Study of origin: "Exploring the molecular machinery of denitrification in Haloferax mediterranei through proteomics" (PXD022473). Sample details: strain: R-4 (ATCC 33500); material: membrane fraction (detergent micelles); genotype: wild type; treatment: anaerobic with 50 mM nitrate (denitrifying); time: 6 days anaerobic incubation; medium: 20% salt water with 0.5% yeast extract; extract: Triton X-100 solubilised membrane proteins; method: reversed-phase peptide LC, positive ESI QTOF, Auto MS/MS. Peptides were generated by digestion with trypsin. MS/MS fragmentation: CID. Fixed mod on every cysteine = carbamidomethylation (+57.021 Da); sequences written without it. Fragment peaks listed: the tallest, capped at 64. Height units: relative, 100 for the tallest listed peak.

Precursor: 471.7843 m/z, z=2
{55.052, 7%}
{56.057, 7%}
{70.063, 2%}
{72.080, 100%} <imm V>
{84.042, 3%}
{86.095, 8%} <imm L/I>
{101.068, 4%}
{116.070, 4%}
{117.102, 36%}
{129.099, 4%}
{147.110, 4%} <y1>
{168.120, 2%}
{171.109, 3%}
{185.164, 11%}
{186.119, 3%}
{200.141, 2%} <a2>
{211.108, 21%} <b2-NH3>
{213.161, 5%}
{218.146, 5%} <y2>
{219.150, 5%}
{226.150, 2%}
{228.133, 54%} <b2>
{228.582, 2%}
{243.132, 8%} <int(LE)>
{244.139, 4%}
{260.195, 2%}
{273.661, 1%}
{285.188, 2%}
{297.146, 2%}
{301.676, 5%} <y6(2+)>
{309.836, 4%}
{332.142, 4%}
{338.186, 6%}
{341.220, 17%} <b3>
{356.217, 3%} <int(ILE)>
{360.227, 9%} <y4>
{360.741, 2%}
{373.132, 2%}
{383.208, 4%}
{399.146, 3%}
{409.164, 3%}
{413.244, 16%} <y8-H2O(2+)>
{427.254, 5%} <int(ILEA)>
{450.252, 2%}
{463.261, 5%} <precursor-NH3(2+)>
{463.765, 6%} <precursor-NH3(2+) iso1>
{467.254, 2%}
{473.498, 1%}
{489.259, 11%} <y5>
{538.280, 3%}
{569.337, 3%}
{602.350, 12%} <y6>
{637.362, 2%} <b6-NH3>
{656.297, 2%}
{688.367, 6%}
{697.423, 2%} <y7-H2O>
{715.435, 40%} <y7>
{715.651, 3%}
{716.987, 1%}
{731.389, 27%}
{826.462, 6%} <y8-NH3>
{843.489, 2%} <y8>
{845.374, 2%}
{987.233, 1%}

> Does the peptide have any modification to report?
Nope.

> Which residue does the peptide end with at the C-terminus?
That is lysine (K).

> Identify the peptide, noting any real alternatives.
VQILEAAAK - very strong, 99%